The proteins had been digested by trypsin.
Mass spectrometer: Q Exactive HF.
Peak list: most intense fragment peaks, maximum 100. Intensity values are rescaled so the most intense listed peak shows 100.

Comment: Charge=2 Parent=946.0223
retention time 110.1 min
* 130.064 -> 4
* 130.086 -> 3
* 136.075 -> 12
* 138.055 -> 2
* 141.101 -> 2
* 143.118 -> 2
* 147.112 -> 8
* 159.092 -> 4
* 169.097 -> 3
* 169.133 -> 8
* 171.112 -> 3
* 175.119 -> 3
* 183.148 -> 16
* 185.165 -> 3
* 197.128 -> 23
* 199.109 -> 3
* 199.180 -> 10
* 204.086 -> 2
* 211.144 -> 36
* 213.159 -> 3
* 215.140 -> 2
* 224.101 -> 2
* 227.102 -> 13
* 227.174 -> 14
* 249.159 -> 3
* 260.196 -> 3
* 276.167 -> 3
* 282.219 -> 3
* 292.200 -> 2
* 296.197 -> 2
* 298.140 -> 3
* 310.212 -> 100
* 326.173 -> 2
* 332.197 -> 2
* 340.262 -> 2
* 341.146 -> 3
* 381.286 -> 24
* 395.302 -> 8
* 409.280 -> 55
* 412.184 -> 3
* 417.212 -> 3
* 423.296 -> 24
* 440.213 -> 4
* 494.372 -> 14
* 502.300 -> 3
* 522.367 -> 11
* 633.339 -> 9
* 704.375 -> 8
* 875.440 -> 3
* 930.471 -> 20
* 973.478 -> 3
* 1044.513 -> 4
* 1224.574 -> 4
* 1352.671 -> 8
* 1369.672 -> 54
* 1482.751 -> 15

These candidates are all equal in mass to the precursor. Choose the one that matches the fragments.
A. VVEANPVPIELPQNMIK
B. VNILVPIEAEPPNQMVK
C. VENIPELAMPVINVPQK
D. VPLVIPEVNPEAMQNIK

D, i.e. VPLVIPEVNPEAMQNIK. How many b and y ions match? 3 for A, 2 for B, 1 for C and 13 for D.

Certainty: 0.99
What each peak is:
147.112	y1 +K
260.196	y2 +I
502.300	y4 +QN
633.339	y5 +M
704.375	y6 +A
930.471	y8 +PE
1044.513	y9 +N
1369.672	y12 +PEV
1482.751	y13 +I
197.128	b2 +VP
310.212	b3 +L
409.280	b4 +V
522.367	b5 +I
130.086	y1-NH3
292.200	b3-H2O
169.133	a2
282.219	a3
381.286	a4
494.372	a5
183.148	int. PL-CO
185.165	int. LV-CO
199.109	int. PE-CO
211.144	int. PL
213.159	int. LV
227.102	int. PE
298.140	int. PEA
326.173	int. PEV
341.146	int. NPE
412.184	int. NPEA
423.296	int. PLVI
440.213	int. PEVN